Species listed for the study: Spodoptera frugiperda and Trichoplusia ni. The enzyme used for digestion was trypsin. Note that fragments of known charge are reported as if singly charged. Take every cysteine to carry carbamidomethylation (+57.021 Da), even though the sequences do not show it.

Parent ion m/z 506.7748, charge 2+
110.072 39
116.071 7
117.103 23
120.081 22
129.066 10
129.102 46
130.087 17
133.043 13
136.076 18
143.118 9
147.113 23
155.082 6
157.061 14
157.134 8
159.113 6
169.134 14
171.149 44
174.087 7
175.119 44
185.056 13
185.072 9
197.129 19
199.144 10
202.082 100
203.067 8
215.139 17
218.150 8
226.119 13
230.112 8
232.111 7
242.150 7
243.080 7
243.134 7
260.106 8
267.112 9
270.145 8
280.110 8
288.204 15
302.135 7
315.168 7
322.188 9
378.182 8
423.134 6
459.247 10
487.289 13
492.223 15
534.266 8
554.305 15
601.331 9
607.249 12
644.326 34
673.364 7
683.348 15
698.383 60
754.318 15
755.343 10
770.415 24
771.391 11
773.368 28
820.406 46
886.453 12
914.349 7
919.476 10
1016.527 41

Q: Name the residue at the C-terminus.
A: Lysine, i.e. K.

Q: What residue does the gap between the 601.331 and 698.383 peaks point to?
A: The peaks are 97.052 apart, matching proline (P) with residue mass 97.053.

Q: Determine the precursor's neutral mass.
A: Multiplying (m/z − 1.00728) by 2 gives a neutral mass of 1011.535 Da.

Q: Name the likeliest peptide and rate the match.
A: SNIPNGPSVK
Assignment confidence: confident
Close rivals: none found

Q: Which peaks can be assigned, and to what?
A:
147.113,y1
487.289,y5
601.331,y6
698.383,y7
202.082,b2
315.168,b3
129.102,y1-H2O
130.087,y1-NH3
185.056,b2-NH3
174.087,a2

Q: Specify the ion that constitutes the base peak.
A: The signal at m/z 202.082 corresponds to b2, namely the first 2 residues (SN), charge 1+.

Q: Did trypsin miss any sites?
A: Zero missed sites.

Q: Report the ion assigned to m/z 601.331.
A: The ion y6 gives the peak at m/z 601.331; it corresponds to the last 6 residues (NGPSVK), charge 1+.

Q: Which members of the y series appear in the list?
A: y1, y5, y6 and y7.